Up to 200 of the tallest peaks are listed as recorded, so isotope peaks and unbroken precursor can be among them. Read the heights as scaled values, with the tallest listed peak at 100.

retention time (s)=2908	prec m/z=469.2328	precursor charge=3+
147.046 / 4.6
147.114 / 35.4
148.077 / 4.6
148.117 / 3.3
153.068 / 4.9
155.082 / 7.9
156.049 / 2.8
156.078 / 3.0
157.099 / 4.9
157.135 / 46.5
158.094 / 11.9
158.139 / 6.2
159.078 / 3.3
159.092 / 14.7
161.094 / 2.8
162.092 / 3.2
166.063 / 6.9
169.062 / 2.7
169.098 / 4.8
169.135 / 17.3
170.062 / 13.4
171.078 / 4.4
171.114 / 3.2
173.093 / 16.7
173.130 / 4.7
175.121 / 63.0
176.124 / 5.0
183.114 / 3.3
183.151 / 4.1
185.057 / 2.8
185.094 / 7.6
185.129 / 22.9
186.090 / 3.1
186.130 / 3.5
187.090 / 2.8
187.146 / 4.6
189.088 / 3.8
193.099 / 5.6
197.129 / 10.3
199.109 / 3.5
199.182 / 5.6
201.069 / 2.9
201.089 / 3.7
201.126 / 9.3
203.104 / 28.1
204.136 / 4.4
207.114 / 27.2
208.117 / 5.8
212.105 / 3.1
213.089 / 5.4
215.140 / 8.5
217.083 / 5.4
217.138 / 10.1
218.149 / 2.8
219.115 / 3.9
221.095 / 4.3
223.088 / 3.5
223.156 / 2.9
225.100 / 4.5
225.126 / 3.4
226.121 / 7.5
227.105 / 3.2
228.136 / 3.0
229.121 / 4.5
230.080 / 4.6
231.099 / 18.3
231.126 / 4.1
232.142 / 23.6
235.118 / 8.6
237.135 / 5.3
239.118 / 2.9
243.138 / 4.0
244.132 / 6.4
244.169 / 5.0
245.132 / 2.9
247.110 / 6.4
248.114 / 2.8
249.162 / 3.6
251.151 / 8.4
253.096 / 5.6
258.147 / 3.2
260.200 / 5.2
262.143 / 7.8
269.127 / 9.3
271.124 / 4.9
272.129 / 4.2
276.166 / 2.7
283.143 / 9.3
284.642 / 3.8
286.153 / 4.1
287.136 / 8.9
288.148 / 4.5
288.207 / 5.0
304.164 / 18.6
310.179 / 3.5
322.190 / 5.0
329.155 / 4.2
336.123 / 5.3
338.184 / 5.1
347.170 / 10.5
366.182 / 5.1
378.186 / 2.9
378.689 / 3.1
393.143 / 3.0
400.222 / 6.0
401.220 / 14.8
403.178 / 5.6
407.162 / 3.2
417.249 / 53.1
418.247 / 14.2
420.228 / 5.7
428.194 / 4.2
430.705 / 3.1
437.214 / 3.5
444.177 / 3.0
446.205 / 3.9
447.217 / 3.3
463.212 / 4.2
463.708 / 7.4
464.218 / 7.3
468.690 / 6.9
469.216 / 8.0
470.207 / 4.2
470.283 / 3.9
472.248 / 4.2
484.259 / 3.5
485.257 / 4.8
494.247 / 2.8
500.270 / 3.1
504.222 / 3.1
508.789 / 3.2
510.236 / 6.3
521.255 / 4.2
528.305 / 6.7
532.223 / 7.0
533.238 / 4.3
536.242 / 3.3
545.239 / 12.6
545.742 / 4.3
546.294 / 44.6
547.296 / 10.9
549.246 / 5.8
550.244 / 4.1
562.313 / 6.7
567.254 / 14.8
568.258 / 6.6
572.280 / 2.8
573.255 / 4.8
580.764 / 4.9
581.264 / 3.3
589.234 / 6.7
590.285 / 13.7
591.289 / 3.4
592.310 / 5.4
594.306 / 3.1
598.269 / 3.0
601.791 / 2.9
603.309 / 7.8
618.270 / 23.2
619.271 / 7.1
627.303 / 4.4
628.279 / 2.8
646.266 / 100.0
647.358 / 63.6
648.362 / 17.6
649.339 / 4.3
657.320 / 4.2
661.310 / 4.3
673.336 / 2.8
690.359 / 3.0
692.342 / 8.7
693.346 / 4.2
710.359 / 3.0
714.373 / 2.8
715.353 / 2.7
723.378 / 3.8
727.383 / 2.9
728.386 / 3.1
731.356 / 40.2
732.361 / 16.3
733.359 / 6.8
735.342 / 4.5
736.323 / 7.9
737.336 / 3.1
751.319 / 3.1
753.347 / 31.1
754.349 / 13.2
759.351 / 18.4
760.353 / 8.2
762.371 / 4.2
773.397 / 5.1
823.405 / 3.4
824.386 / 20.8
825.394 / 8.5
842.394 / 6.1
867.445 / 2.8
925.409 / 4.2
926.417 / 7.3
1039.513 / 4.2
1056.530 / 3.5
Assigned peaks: 175.121 = y1 +R, 304.164 = y2 +E, 417.249 = y3 +I, 546.294 = y4 +E, 288.148 = b2 +MR, 403.178 = b3 +D, 532.223 = b4 +E, 646.266 = b6 +GG, 759.351 = b7 +I, 430.705 = b8^2+ +T, 158.094 = y1-17, 286.153 = y2-18, 287.136 = y2-17, 400.222 = y3-17, 271.124 = b2-17, 842.394 = b8-18, 618.270 = a6, 731.356 = a7, 228.136 = int. GGI, 176.124 = y1 isotope, 547.296 = y4 isotope, 619.271 = a6 isotope, 732.361 = a7 isotope, 733.359 = a7 2nd isotope, 760.353 = b7 isotope
Proposed sequence: MRDEGGITEIER
Reliability: 99%
Next best: nothing close
PTMs: none
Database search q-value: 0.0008
From protein: Glutamine synthetase (A0A8R2AKB4)
Species: Bombyx mori
Observed mass: 1404.677 Da
Order not fixed by the main ion series: M1-R2

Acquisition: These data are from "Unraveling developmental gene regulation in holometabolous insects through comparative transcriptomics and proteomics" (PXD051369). Biological source: Bombyx mori. The sample: material: whole animal; time: egg, freshly laid (white); stage: egg. Digestion: trypsin. MS2 spectra: HCD, acquired on Orbitrap Exploris 480.